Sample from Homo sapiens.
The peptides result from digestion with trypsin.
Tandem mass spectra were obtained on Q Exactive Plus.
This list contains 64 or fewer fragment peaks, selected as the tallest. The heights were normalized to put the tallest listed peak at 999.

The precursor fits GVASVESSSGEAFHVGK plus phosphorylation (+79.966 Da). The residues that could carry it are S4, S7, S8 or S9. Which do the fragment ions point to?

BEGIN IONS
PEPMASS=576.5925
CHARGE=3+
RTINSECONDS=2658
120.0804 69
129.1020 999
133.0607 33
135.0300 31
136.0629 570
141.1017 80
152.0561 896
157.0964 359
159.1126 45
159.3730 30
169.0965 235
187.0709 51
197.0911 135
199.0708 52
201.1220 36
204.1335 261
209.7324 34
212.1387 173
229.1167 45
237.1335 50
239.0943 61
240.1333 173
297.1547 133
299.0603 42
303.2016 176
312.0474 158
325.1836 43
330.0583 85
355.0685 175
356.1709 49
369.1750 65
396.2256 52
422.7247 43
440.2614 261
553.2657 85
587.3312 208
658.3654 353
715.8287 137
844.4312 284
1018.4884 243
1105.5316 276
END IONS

The site is S4: GVAS(+79.97)VESSSGEAFHVGK. Placement on S4 fits y11²⁺ at 553.2657 and y11 at 1105.5316; placement on S7 does not. The modification must be on S4, not on S8, to fit y11²⁺ at 553.2657, y10 at 1018.4884 and y11 at 1105.5316. A modification at S4 accounts for y11²⁺ at 553.2657, y10 at 1018.4884 and y11 at 1105.5316, whereas one at S9 does not.

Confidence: very strong, 99%
Labelled peaks:
- imm(F), 120.08
- a2, 129.10
- b2, 157.10
- internal GE, 187.07
- internal VE-CO, 201.12
- y2, 204.13
- internal VE, 229.12
- internal HV, 237.13
- b4-H3PO4, 297.15
- y3, 303.20
- internal AFH, 356.17
- b5-H3PO4, 396.23
- y8²⁺, 422.72
- y4, 440.26
- y11²⁺, 553.27
- y5, 587.33
- y6, 658.37
- y8, 844.43
- y10, 1018.49
- y11, 1105.53